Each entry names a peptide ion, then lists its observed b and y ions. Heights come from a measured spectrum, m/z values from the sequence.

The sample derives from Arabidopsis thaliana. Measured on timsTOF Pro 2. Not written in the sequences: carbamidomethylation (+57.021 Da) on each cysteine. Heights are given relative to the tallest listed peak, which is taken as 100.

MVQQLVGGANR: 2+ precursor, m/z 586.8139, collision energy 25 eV
359.175 52 b3
474.242 57 y5
487.233 55 b4
573.310 38 y6
600.317 100 b5
686.394 25 y7
699.386 33 b6
814.453 37 y8
942.512 45 y9

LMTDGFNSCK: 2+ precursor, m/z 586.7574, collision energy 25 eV
245.132 40 b2
307.143 59 y2
712.308 32 y6
827.335 100 y7
928.383 44 y8
1059.423 44 y9

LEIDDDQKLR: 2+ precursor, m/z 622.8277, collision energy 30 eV
243.134 72 b2
471.245 47 b4
544.357 44 y4
659.383 60 y5
774.410 24 y6
889.437 100 y7
957.452 15 b8
1002.521 35 y8
1070.536 29 b9
1131.564 22 y9

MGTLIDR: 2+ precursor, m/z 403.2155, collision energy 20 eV
290.117 45 b3
403.230 45 y3
516.314 38 y4
617.362 29 y5
631.312 18 b6
674.383 100 y6

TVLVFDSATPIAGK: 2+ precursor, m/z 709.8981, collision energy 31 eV
201.123 29 b2
314.207 74 b3
413.276 44 b4
485.308 55 y5
560.344 47 b5
586.356 46 y6
657.393 40 y7
675.371 66 b6
744.425 100 y8
859.452 40 y9
934.488 38 b9
1006.520 42 y10
1105.589 41 y11
1215.662 28 b12
1218.673 60 y12

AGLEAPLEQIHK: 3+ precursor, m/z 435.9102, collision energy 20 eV
242.150 61 b3
284.172 84 y2
371.193 60 b4
432.751 68 y7++
442.230 32 b5
468.269 66 y8++
525.314 14 y4
532.790 100 y9++
539.282 59 b6
617.843 78 y11++
654.357 44 y5
767.441 42 y6
864.494 58 y7
935.531 41 y8
1064.573 36 y9